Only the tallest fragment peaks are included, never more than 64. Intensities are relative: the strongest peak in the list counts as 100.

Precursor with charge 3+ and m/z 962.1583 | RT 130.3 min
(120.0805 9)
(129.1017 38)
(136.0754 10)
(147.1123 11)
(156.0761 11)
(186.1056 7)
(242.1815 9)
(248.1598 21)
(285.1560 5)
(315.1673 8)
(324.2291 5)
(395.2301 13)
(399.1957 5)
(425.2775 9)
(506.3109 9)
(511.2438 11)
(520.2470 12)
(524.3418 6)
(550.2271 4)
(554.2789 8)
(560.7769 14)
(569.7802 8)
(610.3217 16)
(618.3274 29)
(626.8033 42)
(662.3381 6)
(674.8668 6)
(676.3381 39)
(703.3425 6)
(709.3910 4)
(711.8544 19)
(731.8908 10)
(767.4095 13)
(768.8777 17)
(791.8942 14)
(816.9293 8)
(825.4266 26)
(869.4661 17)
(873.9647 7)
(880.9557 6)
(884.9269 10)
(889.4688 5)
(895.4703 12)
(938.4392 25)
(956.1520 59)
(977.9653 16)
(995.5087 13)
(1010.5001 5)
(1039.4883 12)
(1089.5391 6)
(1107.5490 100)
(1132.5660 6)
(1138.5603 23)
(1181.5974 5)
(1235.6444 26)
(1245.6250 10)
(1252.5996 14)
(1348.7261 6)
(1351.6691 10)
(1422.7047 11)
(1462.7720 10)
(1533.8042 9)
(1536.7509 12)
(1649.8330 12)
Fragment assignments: imm F 120.0805, y1-H2O 129.1017, imm Y 136.0754, y1 147.1123, y2 248.1598, int NVA 285.1560, int TVN 315.1673, y3 395.2301, b8-H2O^2 511.2438, b8^2 520.2470, b4 550.2271, y9^2 554.2789, b9-H2O^2 560.7769, b9^2 569.7802, y5 610.3217, y10^2 618.3274, b10^2 626.8033, y11^2 674.8668, b11^2 676.3381, b12-NH3^2 703.3425, y6 709.3910, b12^2 711.8544, y12^2 731.8908, y13^2 767.4095, b13^2 768.8777, b14^2 825.4266, y22^3 869.4661, y15^2 873.9647, b15-NH3^2 880.9557, b15^2 889.4688, y7 895.4703, b7 938.4392, prec-H2O^3 956.1520, b17^2 995.5087, y8 1010.5001, b8 1039.4883, y9-H2O 1089.5391, y9 1107.5490, b9 1138.5603, b20^2 1181.5974, y10 1235.6444, b21^2 1245.6250, b10 1252.5996, y11 1348.7261, b11 1351.6691, b12 1422.7047, y12 1462.7720, y13 1533.8042, b13 1536.7509, b14 1649.8330
Sequence: YDRDQFITVNVANIKPDWVSQFTK, 99%
Mods: none | Error: -0.9 ppm | Intensity explained: 87% | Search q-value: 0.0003 | Neutral mass: 2883.453 Da

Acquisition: The biological source of the sample is Heligmosomoides polygyrus bakeri. Sample details: material: excretory-secretory products; time: L4 stage (6 days post infection). Protease: trypsin. Instrument | LTQ Orbitrap Elite.